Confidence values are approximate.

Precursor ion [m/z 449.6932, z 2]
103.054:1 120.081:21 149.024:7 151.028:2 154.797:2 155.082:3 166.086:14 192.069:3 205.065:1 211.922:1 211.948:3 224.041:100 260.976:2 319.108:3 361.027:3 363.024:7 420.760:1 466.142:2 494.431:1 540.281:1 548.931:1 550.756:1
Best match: GM[Oxidation]NM[Oxidation]PGLF (high)
Modifications: oxidation on M2 and oxidation on M4
Intensity explained: 23%
Bonds covered: 4 of 7
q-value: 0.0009
Source protein: Nucleoid-associated protein YaaK (yaaK, P24281)
Residues: 100-107
Marked peaks:
| m/z | ion |
|---|---|
| 120.081 | Imm-F |
| 166.086 | y1 |
| 205.065 | b2 |
| 319.108 | b3 |
| 466.142 | b4 |

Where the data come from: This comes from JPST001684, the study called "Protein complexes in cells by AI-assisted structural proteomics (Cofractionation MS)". Sample species: Bacillus subtilis subsp. subtilis str. 168. Sample conditions: strain: 168. Peptides were produced with trypsin as the protease. Instrument used: Q Exactive.